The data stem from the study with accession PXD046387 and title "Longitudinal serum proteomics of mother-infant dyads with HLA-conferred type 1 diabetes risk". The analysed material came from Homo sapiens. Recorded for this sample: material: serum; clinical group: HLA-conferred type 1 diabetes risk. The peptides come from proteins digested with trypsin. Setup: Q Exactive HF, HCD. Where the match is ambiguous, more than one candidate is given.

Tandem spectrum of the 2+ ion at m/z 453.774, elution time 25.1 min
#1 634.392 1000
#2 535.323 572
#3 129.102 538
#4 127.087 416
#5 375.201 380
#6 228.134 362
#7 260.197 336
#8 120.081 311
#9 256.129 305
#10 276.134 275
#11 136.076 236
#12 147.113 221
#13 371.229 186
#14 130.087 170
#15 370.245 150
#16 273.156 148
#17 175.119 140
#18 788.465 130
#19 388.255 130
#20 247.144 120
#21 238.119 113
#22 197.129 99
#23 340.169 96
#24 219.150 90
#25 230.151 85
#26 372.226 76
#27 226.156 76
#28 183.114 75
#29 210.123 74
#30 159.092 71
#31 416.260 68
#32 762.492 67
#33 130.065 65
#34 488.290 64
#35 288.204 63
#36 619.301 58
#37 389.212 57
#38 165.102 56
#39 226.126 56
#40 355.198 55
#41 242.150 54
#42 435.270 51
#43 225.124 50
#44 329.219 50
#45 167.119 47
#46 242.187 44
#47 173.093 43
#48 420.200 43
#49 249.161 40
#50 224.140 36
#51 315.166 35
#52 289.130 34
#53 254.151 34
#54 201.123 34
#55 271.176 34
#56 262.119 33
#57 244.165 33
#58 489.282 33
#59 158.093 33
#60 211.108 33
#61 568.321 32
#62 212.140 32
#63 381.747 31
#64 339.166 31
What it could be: no reliable match
Precursor neutral mass: 905.533 Da